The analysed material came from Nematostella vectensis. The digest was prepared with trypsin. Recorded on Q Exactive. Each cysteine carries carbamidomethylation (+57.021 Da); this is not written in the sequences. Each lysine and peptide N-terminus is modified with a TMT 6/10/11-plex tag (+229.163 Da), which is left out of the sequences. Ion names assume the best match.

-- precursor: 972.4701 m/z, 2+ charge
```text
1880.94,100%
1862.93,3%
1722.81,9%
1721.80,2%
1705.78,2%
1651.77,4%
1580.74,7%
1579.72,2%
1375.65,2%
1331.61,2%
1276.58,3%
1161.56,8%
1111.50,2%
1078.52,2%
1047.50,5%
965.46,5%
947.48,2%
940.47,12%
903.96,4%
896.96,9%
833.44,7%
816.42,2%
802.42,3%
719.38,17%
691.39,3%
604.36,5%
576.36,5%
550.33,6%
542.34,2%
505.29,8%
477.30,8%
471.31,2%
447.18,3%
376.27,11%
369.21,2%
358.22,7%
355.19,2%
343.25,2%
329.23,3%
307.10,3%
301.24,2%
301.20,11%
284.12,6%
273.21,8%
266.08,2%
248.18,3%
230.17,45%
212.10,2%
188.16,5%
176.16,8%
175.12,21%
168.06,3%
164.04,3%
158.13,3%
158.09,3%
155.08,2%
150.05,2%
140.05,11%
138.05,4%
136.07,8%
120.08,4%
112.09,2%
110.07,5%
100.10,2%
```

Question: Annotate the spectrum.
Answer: immonium R-NH3 112.09, immonium F 120.08, immonium Y 136.07, y1-NH3 158.09, y1 175.12, intact tag 230.17, a1 273.21, internal-PGE 284.12, b1 301.20, b2 358.22, internal-PGEY 447.18, a3 477.30, b3 505.29, y4 550.33, a4 576.36, b4 604.36, a5 691.39, b5 719.38, b6-CH4SO 802.42, y7-NH3 816.42, y7 833.44, p-CH4SO(2+) 940.47, y8 947.48, b8-CH4SO 1047.50, y9 1078.52, b8 1111.50, y10-CH4SO 1161.56, y11-CH4SO 1276.58, y12-CH4SO 1375.65

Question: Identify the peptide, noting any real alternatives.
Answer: AGFVDM(+15.99)MNPGEYLVR [0.85]

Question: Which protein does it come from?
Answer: Uncharacterized protein (NEMVEDRAFT_v1g243138, A7S650), residues 143 to 157.

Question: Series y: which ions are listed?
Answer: y1, y4, y7, y8 and y9.